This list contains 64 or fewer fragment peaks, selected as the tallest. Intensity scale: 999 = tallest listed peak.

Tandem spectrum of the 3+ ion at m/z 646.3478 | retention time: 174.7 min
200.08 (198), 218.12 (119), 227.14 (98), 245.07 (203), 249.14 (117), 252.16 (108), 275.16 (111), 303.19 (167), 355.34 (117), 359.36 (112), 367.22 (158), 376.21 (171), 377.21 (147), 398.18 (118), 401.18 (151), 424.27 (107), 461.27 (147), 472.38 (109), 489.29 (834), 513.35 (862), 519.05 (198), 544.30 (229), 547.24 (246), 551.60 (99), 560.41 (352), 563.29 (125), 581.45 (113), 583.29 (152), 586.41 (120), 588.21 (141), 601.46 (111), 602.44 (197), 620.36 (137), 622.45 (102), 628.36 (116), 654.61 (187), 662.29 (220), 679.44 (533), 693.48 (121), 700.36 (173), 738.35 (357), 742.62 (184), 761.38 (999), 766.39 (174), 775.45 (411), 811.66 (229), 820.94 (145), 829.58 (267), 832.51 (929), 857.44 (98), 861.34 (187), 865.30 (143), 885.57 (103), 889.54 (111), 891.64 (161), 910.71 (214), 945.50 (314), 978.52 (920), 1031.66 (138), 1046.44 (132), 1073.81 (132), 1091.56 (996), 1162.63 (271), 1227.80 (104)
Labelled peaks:
376.21	y3
489.29	y4
560.41	y5
775.45	y7
761.38	y14²⁺
811.66	y15²⁺
978.52	b9
1091.56	b10
1162.63	b11
245.07	y2-NH3 or y4²⁺
679.44	y13²⁺ or b6
Shortlist:
#1 APFTYVEGLLAQSALNSR [99%]
Molecular formula: C87H137N23O27
Calculated monoisotopic mass: 1936.0054 Da
Error: +8.3 ppm
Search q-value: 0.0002
Observed mass: 1936.022 Da
Stretches of unproven order: A1-F3, Y5-L9, Q12-S13, N16-R18

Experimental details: This sample is of Leishmania donovani origin. Deep proteome profiling of Leishmania donovani HU3 promastigotes used for proteogenomic re-annotation of the genome, including new protein-coding genes, N-terminal extensions and post-translational modifications. A single cultured sample was digested by different procedures (S-Trap or in-gel, trypsin or chymotrypsin) and analysed by LC-MS/MS; there are no experimental groups. Experimental condition: strain: HU3; material: promastigote cells; time: mid-logarithmic growth phase; medium: RPMI with 10% fetal bovine serum and hemin. The digestion used trypsin. Spectra were acquired on LTQ Orbitrap Velos. MS2 resolution: low (0.5 m/z tolerance).